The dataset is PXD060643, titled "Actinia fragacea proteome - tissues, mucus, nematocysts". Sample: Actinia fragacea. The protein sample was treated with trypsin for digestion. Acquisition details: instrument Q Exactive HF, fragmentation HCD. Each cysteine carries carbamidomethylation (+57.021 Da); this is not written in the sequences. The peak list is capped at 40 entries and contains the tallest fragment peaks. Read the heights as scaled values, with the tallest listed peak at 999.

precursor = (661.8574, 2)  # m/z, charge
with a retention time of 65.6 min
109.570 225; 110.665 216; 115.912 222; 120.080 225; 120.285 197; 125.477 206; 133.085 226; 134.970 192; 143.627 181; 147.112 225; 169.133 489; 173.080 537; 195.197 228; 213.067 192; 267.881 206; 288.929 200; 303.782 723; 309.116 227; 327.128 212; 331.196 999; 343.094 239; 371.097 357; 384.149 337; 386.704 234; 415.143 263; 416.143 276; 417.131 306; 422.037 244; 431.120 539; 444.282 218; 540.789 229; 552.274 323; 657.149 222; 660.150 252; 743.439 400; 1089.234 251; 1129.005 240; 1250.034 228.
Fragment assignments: y1+ = 147.112 | b3-H2O+ = 309.116 | b3+ = 327.128 | y3+ = 331.196 | b4+ = 384.149 | y4+ = 444.282 | y6+ = 743.439
Peptide call: [Gln->pyro-Glu]-QQSGPVIWIPSK
ID confidence: 99%
PTMs: cyclisation to pyroglutamate on the N-terminus | Monoisotopic mass: 1321.7030 Da | Matched intensity: 23% | Bonds covered: 6 of 11 | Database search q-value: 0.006 | Measured neutral mass: 1321.700 Da